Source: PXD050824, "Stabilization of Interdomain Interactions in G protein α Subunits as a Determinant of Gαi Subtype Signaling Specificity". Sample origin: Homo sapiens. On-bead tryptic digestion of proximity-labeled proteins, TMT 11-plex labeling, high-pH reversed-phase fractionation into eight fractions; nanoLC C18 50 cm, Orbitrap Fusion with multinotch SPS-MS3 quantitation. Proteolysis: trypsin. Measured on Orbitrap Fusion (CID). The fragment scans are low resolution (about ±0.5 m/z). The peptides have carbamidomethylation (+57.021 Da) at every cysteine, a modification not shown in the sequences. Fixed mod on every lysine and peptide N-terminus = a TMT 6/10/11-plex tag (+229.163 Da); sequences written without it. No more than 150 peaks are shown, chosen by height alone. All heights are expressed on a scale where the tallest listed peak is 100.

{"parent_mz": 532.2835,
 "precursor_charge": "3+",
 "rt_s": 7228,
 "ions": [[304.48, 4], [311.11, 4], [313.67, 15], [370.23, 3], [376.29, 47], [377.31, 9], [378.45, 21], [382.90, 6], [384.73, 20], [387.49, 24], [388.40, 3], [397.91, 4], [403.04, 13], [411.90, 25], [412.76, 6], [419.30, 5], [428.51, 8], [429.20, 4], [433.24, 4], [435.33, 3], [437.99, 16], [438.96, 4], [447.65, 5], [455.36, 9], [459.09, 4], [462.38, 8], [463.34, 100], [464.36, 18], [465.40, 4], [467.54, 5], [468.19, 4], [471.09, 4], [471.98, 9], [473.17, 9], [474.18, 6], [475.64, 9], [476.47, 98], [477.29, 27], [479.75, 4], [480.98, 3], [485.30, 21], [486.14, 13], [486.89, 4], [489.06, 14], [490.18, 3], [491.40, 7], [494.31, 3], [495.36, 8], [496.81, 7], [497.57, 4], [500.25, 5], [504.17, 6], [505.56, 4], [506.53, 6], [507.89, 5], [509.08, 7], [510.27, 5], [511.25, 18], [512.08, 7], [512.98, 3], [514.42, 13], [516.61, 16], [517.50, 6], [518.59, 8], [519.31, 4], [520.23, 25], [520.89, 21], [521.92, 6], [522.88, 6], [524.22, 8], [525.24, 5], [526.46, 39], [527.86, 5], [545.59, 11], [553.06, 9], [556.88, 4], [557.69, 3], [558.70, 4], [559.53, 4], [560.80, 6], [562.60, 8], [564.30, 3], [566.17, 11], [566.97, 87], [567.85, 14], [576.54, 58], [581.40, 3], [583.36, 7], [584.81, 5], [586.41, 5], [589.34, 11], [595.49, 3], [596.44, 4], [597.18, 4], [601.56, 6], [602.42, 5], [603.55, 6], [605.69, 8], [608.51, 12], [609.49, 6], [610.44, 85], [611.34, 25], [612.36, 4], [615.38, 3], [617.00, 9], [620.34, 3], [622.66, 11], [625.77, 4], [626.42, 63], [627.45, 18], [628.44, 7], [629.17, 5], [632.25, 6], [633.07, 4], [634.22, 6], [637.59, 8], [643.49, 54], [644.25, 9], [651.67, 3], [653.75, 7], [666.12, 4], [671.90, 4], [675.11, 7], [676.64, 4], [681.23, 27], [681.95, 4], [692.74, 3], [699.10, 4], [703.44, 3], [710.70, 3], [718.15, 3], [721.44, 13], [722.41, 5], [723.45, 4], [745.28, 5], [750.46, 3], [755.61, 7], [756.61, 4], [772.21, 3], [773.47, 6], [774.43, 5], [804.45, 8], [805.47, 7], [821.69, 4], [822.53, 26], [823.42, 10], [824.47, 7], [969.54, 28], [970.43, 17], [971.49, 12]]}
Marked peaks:
ion	m/z
y1 +K	376.29
y2 +S	463.34
y3 +Y	626.42
y4 +F	773.47
y4 2+	387.49
y5 2+ +T	437.99
b4	721.44
b5 +T	822.53
b5 2+	411.90
b6 +F	969.54
b7 2+ +Y	566.97
b8 2+ +S	610.44
b6-H2O 2+	476.47
b6 2+ or y6-H2O 2+	485.30
parent-H2O 3+	526.46
y1 13C	377.31
y2 13C	464.36
y3 13C	627.45
b4 13C	722.41
b5 13C	823.42
b6 13C	970.43
Peptide matches:
* MCSLTFYSK (prob. 0.99)
Calculated monoisotopic mass: 1593.8301 Da; Share of listed intensity explained: 43%; Cleavages seen: 5 of 8; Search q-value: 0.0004; Organism: Homo sapiens; Observed mass: 1593.829 Da; Order taken from the database: M1-L4